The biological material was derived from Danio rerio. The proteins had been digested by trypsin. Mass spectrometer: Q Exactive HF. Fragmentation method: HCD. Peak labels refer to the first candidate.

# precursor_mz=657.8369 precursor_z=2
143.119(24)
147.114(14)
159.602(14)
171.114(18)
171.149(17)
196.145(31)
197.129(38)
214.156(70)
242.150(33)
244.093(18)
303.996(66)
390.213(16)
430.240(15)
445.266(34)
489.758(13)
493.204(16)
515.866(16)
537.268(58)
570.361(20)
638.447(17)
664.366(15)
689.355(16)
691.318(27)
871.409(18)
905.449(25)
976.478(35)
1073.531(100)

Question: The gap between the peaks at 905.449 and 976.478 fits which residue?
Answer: Difference 71.029, in line with alanine (A) (residue mass 71.037).

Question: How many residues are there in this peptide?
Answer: 12 amino acid residues.

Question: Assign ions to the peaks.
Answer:
147.11 y1 +K
390.21 y3 +WG
689.36 y6 +LDA
905.45 y8 +SE
976.48 y9 +A
1073.53 y10 +P
537.27 y10^2
242.15 b2 +QL
214.16 a2

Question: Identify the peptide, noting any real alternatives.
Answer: QLPASELDAWGK (very strong, 99%)

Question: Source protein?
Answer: MICOS complex subunit mic25a (chchd6a, A0A8M6Z3Q6), residues 134 to 145.